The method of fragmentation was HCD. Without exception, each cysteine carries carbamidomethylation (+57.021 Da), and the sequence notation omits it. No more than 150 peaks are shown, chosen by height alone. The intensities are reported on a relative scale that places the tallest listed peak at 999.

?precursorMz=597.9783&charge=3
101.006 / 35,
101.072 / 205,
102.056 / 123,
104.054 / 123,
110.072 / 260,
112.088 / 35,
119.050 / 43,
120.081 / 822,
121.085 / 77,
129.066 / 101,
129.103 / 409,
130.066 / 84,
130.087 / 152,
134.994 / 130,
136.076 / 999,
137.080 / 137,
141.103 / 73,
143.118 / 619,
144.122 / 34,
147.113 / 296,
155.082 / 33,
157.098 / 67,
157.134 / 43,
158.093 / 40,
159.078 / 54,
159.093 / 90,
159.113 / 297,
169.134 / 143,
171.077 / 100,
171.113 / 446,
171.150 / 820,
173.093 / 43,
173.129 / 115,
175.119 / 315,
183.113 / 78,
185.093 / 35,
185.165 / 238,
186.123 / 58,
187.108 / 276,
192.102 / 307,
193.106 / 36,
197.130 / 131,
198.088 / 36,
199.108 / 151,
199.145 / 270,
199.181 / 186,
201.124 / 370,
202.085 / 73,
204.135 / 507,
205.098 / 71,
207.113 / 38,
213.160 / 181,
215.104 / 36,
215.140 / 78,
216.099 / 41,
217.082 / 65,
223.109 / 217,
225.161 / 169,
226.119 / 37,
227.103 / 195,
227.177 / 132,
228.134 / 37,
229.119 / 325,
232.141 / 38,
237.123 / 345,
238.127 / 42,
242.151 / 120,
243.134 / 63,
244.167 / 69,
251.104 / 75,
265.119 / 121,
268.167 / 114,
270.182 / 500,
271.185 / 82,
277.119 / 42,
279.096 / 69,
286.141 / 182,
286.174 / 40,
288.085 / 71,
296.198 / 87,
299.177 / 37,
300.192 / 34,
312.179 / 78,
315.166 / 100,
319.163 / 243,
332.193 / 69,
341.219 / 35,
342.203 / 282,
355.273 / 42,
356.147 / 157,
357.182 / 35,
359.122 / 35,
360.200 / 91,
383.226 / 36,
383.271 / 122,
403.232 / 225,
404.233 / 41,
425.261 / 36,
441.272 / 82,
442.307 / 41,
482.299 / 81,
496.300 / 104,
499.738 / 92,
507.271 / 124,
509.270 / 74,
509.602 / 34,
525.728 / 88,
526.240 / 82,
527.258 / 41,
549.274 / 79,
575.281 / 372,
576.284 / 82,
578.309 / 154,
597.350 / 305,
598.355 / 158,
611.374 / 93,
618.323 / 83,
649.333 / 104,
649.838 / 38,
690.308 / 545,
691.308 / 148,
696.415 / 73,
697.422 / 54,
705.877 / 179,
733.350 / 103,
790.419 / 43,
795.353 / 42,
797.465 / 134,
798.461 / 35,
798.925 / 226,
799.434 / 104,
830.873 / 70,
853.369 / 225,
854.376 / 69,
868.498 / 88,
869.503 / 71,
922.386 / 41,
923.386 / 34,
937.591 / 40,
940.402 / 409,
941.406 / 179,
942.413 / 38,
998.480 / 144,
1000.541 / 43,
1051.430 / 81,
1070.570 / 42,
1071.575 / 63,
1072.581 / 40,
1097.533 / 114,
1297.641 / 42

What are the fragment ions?
| m/z | ion |
|---|---|
| 147.113 | y_1 +K |
| 204.135 | y_2 +G |
| 332.193 | y_3 +Q |
| 403.232 | y_4 +A |
| 575.281 | y_6 +GD |
| 690.308 | y_7 +D |
| 853.369 | y_8 +Y |
| 940.402 | y_9 +S |
| 171.113 | b_2 +GL |
| 270.182 | b_3 +V |
| 383.271 | b_4 +L |
| 611.374 | b_6 +LD |
| 129.103 | y_1-18 |
| 130.087 | y_1-17 |
| 186.123 | y_2-18 |
| 187.108 | y_2-17 |
| 315.166 | y_3-17 |
| 922.386 | y_9-18 |
| 1051.430 | y_10-17 |
| 525.728 | y_10-18^2+ |
| 143.118 | a_2 |
| 355.273 | a_4 |
| 288.085 | int(DGD) |
| 342.203 | int(LLD) |
| 359.122 | int(DGDA) |
| 441.272 | int(VLLD) |
| 101.072 | immonium Q |
| 136.076 | immonium Y |
| 137.080 | immonium Y iso1 |
| 144.122 | a_2 iso1 |
| 271.185 | b_3 iso1 |
| 404.233 | y_4 iso1 |
| 576.284 | y_6 iso1 |
| 691.308 | y_7 iso1 |
| 854.376 | y_8 iso1 |
| 923.386 | y_9-18 iso1 |
| 941.406 | y_9 iso1 |
| 942.413 | y_9 iso2 |

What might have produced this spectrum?
GLVLLDLQSYDGDAQGK - 99%

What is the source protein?
Spermine synthase (SMS, P52788), residues 67 to 83.

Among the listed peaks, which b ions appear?
b2, b3, b4 and b6.

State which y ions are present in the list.
y1, y2, y3, y4, y6, y7, y8 and y9.

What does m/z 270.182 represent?
mz=270.182; ion=b_3; description=the first 3 residues (GLV), charge 1+